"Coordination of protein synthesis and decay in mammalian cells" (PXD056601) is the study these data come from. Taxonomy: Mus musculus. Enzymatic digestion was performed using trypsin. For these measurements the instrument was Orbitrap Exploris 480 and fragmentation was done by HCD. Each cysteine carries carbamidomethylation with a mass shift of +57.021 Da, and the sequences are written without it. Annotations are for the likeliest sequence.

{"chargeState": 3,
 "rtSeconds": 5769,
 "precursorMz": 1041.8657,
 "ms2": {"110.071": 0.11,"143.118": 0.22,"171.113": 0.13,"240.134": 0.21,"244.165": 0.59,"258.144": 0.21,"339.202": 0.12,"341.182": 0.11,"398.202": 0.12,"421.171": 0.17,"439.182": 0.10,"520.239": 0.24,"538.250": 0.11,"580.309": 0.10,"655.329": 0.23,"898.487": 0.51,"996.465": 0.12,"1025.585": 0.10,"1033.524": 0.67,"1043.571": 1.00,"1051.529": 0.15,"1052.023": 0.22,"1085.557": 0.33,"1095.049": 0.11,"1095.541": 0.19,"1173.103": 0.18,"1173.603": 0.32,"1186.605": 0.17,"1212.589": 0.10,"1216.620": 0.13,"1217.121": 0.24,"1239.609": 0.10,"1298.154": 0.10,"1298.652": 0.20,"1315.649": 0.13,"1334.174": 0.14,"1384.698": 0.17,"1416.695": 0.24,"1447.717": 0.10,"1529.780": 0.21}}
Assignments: 244.17: y2 | 898.49: y8 | 1239.61: y11 | 1173.10: y22++ | 1216.62: y23++ | 1298.15: y24++ | 171.11: b2 | 258.14: b3 | 341.18: y3-H2O | 240.13: b3-H2O | 339.20: b4-H2O | 143.12: a2 | 439.18: int. PEDP | 655.33: int. PSLLED | 1173.60: y22++ M+1 | 1217.12: y23++ M+1 | 1298.65: y24++ M+1
Match: GISVTAYSPLGSPDRPSAKPEDPSLLEDPK
Confidence: 90%
Other possibilities: none close
PTMs: none
Calculated mass: 3122.5772 Da
Precursor error: -0.6 ppm
Intensity explained: 42%
Bonds covered: 8 of 29
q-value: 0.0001
Protein: Aldose reductase-related protein 2 (Akr1b8, P45377)
Taxon: Mus musculus
Neutral mass: 3122.575 Da